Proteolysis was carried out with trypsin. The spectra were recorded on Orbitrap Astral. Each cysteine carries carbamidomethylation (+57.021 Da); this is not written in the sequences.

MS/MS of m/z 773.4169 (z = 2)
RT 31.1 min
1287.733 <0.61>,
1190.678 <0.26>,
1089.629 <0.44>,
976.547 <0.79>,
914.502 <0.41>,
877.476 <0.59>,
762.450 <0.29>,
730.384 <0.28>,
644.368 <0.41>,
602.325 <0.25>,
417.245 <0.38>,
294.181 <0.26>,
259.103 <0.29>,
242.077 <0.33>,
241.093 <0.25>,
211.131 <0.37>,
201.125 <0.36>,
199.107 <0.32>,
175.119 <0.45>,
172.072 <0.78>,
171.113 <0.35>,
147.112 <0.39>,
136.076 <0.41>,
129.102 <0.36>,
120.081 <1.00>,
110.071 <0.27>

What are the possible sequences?
1. NGSPTLVDFVVGNVK	99%

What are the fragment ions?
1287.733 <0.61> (y12),
1190.678 <0.26> (y11),
1089.629 <0.44> (y10),
976.547 <0.79> (y9),
914.502 <0.41> (unassigned),
877.476 <0.59> (y8),
762.450 <0.29> (y7),
730.384 <0.28> (unassigned),
644.368 <0.41> (y12(2+)),
602.325 <0.25> (unassigned),
417.245 <0.38> (y4),
294.181 <0.26> (unassigned),
259.103 <0.29> (b3),
242.077 <0.33> (b3-NH3),
241.093 <0.25> (b3-H2O),
211.131 <0.37> (unassigned),
201.125 <0.36> (unassigned),
199.107 <0.32> (internal PT),
175.119 <0.45> (unassigned),
172.072 <0.78> (b2),
171.113 <0.35> (internal PT-CO),
147.112 <0.39> (y1),
136.076 <0.41> (unassigned),
129.102 <0.36> (y1-H2O),
120.081 <1.00> (imm. F),
110.071 <0.27> (unassigned)

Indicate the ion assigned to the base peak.
The peak at m/z 120.081 comes from imm. F, that is, the immonium ion of phenylalanine.